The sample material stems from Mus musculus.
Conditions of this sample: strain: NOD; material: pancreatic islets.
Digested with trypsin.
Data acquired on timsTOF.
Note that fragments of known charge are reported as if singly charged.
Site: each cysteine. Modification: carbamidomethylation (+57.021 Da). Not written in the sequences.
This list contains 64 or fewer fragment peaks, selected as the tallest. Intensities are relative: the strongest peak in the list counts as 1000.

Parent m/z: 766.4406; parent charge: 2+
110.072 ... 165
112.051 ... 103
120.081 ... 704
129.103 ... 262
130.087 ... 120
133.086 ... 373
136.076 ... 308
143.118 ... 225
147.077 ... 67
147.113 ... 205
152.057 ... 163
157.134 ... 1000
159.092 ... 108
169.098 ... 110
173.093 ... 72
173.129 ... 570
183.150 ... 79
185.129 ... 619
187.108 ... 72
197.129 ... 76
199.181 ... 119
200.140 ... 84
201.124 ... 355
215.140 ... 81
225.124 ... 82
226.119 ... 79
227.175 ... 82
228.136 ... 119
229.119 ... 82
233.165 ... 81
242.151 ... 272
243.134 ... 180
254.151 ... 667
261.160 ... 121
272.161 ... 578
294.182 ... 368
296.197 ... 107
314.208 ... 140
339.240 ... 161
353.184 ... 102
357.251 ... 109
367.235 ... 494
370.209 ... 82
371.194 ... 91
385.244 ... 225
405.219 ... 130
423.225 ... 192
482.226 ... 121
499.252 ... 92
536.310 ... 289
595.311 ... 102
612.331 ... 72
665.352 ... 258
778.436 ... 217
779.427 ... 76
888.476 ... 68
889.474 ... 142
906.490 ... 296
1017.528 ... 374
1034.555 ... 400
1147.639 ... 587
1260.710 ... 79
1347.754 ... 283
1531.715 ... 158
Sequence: AISILQQLEIEFK (0.99)
Modifications: none; Elemental formula: C71H118N16O21; Calculated monoisotopic mass: 1530.8657 Da; Precursor error: +0.6 ppm; Matched intensity: 77%; Bonds covered: 11 of 12; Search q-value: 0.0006; Species: Mus musculus; Precursor neutral mass: 1530.867 Da; Order not fixed by the main ion series: A1-I2
Annotated peaks:
110.072 ... 165 [?]
112.051 ... 103 [?]
120.081 ... 704 [imm F]
129.103 ... 262 [y(1)-H2O]
130.087 ... 120 [y(1)-NH3]
133.086 ... 373 [?]
136.076 ... 308 [?]
143.118 ... 225 [?]
147.077 ... 67 [?]
147.113 ... 205 [y(1)]
152.057 ... 163 [?]
157.134 ... 1000 [a(2)]
159.092 ... 108 [?]
169.098 ... 110 [?]
173.093 ... 72 [?]
173.129 ... 570 [int. IS-CO]
183.150 ... 79 [?]
185.129 ... 619 [b(2)]
187.108 ... 72 [?]
197.129 ... 76 [?]
199.181 ... 119 [int. IL-CO]
200.140 ... 84 [?]
201.124 ... 355 [int. IS]
215.140 ... 81 [int. LE-CO]
225.124 ... 82 [int. LE-H2O]
226.119 ... 79 [?]
227.175 ... 82 [int. IL]
228.136 ... 119 [?]
229.119 ... 82 [?]
233.165 ... 81 [?]
242.151 ... 272 [int. LQ]
243.134 ... 180 [int. LE]
254.151 ... 667 [b(3)-H2O]
261.160 ... 121 [?]
272.161 ... 578 [b(3)]
294.182 ... 368 [y(2)]
296.197 ... 107 [int. ISI-H2O]
314.208 ... 140 [int. ISI]
339.240 ... 161 [?]
353.184 ... 102 [int. QLE-H2O]
357.251 ... 109 [a(4)]
367.235 ... 494 [b(4)-H2O]
370.209 ... 82 [int. LQQ]
371.194 ... 91 [int. QLE]
385.244 ... 225 [b(4)]
405.219 ... 130 [y(3)-H2O]
423.225 ... 192 [y(3)]
482.226 ... 121 [?]
499.252 ... 92 [int. QQLE]
536.310 ... 289 [y(4)]
595.311 ... 102 [?]
612.331 ... 72 [?]
665.352 ... 258 [y(5)]
778.436 ... 217 [y(6)]
779.427 ... 76 [?]
888.476 ... 68 [y(7)-H2O]
889.474 ... 142 [y(7)-NH3]
906.490 ... 296 [y(7)]
1017.528 ... 374 [y(8)-NH3]
1034.555 ... 400 [y(8)]
1147.639 ... 587 [y(9)]
1260.710 ... 79 [?]
1347.754 ... 283 [y(11)]
1531.715 ... 158 [?]